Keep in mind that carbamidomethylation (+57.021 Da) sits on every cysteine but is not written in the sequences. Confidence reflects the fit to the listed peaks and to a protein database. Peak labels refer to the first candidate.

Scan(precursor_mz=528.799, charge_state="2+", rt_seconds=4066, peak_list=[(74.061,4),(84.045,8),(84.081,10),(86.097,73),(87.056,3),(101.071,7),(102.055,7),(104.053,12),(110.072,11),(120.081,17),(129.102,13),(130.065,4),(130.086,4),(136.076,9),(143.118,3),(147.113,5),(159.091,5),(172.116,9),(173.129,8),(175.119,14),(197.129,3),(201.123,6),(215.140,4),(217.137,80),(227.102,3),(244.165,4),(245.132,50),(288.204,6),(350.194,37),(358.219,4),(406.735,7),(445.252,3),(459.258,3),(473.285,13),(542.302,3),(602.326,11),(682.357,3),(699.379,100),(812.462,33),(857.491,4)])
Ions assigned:
175.119 y_1
473.285 y_4
602.326 y_5
699.379 y_6
350.194 y_6++
812.462 y_7
406.735 y_7++
245.132 b_2
358.219 b_3
682.357 y_6-NH3
217.137 a_2
227.102 internal PE
84.045 imm. E-H2O
86.097 imm. L/I
101.071 imm. Q
102.055 imm. E
104.053 imm. M
Best candidate: MILPEGIQR (98%)
Elemental formula: C46H81N13O13S
Intensity explained: 77%
Organism: Homo sapiens
Stretches of unproven order: M1-I2, G6-Q8

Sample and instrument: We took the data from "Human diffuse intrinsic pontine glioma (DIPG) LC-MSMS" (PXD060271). This one is from Homo sapiens. The protease used was trypsin. How were the spectra acquired? On Q Exactive HF, using HCD.